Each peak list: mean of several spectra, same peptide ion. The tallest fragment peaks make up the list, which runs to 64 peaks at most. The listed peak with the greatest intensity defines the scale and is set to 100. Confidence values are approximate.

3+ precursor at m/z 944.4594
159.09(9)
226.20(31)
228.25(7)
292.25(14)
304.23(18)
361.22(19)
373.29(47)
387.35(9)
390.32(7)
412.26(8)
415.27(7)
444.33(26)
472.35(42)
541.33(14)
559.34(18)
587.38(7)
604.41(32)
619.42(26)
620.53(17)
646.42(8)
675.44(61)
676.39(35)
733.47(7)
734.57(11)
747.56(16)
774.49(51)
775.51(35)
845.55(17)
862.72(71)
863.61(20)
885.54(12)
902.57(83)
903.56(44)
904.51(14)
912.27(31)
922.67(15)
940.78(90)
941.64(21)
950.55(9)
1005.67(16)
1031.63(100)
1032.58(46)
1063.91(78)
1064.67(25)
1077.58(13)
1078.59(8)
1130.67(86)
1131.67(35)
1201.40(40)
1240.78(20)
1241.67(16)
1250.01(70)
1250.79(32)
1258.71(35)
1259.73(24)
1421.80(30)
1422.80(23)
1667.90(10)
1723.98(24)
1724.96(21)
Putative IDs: {"ADFPAGFVFGVGSSAYQVEGAVAEDGRK": 0.99}
PTMs: none
Explained intensity: 68%
Cleavages seen: 16 of 27
Peak identities:
159.09(9) [a2]
226.20(31) [none]
228.25(7) [none]
292.25(14) [none]
304.23(18) [none]
361.22(19) [none]
373.29(47) [none]
387.35(9) [none]
390.32(7) [none]
412.26(8) [none]
415.27(7) [none]
444.33(26) [none]
472.35(42) [none]
541.33(14) [b6-H2O]
559.34(18) [b6]
587.38(7) [y5-NH3]
604.41(32) [y5]
619.42(26) [none]
620.53(17) [none]
646.42(8) [none]
675.44(61) [y6]
676.39(35) [y6 13C]
733.47(7) [none]
734.57(11) [none]
747.56(16) [none]
774.49(51) [y7]
775.51(35) [none]
845.55(17) [y8]
862.72(71) [y17 2+]
863.61(20) [none]
885.54(12) [y9-NH3]
902.57(83) [y9]
903.56(44) [y9 13C]
904.51(14) [none]
912.27(31) [y18 2+]
922.67(15) [none]
940.78(90) [y19 2+]
941.64(21) [none]
950.55(9) [none]
1005.67(16) [none]
1031.63(100) [y10]
1032.58(46) [y10 13C]
1063.91(78) [y21 2+]
1064.67(25) [none]
1077.58(13) [none]
1078.59(8) [none]
1130.67(86) [y11]
1131.67(35) [y11 13C]
1201.40(40) [y24 2+]
1240.78(20) [y25-H2O 2+ or y12-H2O]
1241.67(16) [none]
1250.01(70) [y25 2+]
1250.79(32) [none]
1258.71(35) [y12]
1259.73(24) [y12 13C]
1421.80(30) [y13]
1422.80(23) [y13 13C]
1667.90(10) [none]
1723.98(24) [y17]
1724.96(21) [y17 13C]

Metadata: The sample was sourced from Zea mays. Fragmented by HCD. Fragment m/z values are accurate only to about 0.5.